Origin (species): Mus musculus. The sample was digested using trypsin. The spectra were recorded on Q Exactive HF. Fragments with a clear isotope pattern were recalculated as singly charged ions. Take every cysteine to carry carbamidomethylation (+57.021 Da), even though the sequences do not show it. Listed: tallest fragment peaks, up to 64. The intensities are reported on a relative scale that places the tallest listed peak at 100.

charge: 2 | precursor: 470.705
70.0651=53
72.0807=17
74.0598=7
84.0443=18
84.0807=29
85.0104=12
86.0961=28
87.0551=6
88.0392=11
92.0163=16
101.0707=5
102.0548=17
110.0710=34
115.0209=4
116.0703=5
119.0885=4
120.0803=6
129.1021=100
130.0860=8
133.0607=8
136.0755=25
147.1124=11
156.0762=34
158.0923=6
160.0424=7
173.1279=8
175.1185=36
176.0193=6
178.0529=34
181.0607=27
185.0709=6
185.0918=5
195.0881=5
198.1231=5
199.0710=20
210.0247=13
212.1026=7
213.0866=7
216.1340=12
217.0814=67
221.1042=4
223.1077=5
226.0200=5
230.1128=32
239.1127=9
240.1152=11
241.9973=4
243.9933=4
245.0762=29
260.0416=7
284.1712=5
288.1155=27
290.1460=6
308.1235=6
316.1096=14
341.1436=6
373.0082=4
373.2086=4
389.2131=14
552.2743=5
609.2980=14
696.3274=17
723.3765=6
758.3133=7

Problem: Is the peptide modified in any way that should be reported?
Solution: The answer is no.

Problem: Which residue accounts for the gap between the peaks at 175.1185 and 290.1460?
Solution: Spacing 115.0275 -> aspartate (D), residue mass 115.0269.

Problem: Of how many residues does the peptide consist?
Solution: 8 residues in total.

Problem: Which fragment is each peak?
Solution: 175.12 -> y1 | 290.15 -> y2 | 389.21 -> y3 | 552.27 -> y4 | 609.30 -> y5 | 696.33 -> y6 | 245.08 -> b2 | 158.09 -> y1-NH3 | 88.04 -> a1 | 217.08 -> a2 | 308.12 -> int(SGY) | 72.08 -> imm V | 84.04 -> imm E-H2O | 102.05 -> imm E | 136.08 -> imm Y

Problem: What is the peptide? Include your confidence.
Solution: DESGYVDR
Certainty: 0.99

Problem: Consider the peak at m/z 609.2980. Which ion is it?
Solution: For m/z 609.2980, the assignment is y5: the last 5 residues (GYVDR), charge 1+.

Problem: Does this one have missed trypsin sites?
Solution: Missed cleavages: none.